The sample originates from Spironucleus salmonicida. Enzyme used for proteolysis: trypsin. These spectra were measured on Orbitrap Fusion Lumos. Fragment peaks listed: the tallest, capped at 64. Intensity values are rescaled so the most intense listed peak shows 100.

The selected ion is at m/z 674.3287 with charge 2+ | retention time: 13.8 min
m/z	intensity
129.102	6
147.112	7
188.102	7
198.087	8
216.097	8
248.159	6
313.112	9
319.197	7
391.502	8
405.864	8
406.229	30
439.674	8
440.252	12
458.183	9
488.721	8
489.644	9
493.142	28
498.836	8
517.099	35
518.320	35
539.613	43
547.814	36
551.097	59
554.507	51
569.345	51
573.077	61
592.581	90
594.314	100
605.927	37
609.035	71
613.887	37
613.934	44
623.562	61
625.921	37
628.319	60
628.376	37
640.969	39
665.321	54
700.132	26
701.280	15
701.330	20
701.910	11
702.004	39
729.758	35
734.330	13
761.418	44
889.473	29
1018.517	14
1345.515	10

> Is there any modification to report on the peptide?
No.

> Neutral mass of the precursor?
First m/z − 1.00728, then × 2: 1346.643 Da.

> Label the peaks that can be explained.
y1 (147.112); y2 (248.159); y3 (319.197); y4 (406.229); y7 (761.418); y8 (889.473); y9 (1018.517); b2 (216.097); b6 (701.280); y1-18 (129.102); b2-18 (198.087); b3-17 (313.112); a2 (188.102); precursor-18^2 (665.321)

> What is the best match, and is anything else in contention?
QSNEQNIQSATK
P(correct): 99%

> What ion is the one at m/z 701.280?
Identity of m/z 701.280: b6 - the first 6 residues (QSNEQN), charge 1+.

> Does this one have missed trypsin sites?
None were missed.